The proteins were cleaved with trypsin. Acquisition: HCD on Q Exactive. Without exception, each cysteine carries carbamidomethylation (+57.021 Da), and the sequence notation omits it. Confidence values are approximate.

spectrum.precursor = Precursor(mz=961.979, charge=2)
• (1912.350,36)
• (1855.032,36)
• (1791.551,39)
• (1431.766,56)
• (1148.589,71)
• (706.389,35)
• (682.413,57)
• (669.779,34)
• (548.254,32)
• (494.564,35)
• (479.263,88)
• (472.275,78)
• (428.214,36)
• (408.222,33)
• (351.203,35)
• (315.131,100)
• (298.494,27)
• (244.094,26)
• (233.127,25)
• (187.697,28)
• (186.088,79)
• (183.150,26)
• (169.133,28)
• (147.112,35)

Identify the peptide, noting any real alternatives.
- NAELM(ox)SLAEIEGGIAGFGK	99%

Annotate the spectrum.
147.11 → y1+
351.20 → y3+
408.22 → y4+
479.26 → y5+
706.39 → y8+
1148.59 → y12+
186.09 → b2+
315.13 → b3+
428.21 → b4+
244.09 → internal EGG

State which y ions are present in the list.
y1, y3, y4, y5, y8 and y12.

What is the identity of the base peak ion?
Assignment for m/z 315.131: b3+, i.e. the first 3 residues (NAE), charge 1+.

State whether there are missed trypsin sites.
Count: 0.

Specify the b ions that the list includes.
b2, b3 and b4.